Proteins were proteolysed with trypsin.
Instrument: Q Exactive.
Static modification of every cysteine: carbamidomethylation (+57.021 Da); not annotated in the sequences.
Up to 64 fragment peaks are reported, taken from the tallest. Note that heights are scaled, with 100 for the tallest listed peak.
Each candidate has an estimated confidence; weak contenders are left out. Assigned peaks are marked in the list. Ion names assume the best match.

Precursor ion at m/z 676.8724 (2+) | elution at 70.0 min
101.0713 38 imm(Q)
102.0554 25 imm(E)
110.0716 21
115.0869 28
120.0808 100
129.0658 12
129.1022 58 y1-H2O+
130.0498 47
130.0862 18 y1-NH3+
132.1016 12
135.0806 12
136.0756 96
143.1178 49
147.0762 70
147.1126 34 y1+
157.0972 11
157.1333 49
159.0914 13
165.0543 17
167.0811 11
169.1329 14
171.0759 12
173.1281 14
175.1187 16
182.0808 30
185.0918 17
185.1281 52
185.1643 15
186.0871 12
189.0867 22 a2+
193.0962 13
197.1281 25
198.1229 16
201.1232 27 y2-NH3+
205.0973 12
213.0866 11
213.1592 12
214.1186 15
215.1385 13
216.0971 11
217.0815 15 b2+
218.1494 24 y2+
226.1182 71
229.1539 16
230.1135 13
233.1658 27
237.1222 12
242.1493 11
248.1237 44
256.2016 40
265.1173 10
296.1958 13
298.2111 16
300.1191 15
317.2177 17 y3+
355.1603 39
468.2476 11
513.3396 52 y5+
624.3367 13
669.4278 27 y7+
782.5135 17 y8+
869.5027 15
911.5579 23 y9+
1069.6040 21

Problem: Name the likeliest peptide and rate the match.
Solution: SEPQELGVPVVAK
Probability: 99%

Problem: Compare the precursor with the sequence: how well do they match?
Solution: Theoretical m/z 676.8746; mass error -3.3 ppm.

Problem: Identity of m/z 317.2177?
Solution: The peak at m/z 317.2177 is assigned to y3+, which represents the last 3 residues (VAK), charge 1+.

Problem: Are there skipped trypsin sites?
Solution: No site was missed.

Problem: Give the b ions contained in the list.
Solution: b2.